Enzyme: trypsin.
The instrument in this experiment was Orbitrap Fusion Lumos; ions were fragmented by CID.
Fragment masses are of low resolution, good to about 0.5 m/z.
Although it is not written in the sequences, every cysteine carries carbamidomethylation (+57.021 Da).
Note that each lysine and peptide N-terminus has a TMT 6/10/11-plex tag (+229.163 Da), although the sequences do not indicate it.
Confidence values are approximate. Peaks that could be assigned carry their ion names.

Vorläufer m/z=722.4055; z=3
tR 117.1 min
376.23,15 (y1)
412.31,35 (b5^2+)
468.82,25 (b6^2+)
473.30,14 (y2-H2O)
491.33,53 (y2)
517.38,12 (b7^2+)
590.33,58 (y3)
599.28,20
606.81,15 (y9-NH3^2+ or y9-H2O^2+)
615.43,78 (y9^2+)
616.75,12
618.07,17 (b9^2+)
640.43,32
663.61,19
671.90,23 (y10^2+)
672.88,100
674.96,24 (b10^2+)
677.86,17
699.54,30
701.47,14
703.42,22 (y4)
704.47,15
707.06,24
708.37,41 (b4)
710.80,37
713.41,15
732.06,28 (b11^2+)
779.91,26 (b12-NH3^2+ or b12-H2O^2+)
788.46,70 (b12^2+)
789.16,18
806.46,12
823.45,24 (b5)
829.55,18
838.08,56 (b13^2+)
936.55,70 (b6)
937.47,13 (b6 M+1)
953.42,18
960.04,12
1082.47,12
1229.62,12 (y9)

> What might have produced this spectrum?
DIHLDLPSNNNLVS(fo)K
Confidence: good

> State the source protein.
Protein SON (SON, P18583), residues 1663 to 1677.